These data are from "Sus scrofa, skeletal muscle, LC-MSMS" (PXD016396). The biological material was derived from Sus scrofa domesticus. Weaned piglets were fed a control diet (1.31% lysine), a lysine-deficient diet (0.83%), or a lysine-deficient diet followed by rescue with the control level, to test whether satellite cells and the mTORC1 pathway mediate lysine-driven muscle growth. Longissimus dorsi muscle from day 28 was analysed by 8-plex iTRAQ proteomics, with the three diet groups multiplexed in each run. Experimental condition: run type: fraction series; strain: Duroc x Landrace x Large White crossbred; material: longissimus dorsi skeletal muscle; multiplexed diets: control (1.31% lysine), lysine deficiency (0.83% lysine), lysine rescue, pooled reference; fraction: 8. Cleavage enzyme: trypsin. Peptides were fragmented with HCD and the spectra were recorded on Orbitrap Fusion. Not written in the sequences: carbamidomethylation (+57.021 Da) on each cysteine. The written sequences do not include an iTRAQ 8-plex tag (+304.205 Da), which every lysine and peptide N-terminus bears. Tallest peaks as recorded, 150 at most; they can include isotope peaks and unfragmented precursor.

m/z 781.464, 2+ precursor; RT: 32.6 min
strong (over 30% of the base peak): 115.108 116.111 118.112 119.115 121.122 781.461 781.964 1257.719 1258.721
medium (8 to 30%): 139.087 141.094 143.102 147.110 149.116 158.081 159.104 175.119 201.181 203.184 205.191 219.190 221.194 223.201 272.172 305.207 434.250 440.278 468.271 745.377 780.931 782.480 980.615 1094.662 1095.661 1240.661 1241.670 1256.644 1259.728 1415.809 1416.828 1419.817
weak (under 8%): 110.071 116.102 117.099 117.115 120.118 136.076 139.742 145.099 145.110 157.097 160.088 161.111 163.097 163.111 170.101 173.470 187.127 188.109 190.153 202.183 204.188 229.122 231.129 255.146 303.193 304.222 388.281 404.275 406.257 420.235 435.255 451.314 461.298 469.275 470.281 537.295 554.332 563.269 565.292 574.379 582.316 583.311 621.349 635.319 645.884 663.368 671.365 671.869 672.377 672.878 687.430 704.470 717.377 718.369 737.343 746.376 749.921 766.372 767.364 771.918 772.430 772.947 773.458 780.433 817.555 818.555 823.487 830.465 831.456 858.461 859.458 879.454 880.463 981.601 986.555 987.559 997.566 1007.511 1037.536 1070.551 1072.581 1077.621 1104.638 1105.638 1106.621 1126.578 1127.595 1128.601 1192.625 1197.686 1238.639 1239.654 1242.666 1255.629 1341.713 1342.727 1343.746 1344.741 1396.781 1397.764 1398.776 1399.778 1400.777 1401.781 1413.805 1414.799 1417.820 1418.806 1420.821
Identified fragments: 115.11 -> reporter | 116.10 -> reporter | 116.11 -> reporter | 117.12 -> reporter | 118.11 -> reporter | 119.12 -> reporter | 120.12 -> reporter | 121.12 -> reporter | 136.08 -> immonium Y | 175.12 -> y1 | 255.15 -> y2-NH3 | 272.17 -> y2 | 440.28 -> a1 | 468.27 -> b1 | 469.28 -> b1 13C | 565.29 -> b2-NH3 | 582.32 -> b2 | 645.88 -> b5²⁺ | 704.47 -> y3 | 717.38 -> a3 | 745.38 -> b3 | 746.38 -> b3 13C | 772.95 -> p-NH3²⁺ | 781.46 -> p²⁺ | 781.96 -> p²⁺ 13C | 817.56 -> y4 | 818.56 -> y4 13C | 830.47 -> a4 | 858.46 -> b4 | 859.46 -> b4 13C | 980.62 -> y5 | 1077.62 -> y6-NH3 | 1094.66 -> y6 | 1095.66 -> y6 13C
Proposed sequence: YNYLKPR, probability 99%
PTMs: only the fixed ones; Formula: C59[13C]14H116N18[15N]2O17; Cleavages seen: 6 of 6; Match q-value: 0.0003; Precursor neutral mass: 1560.913 Da; Order not shown by the fragments: none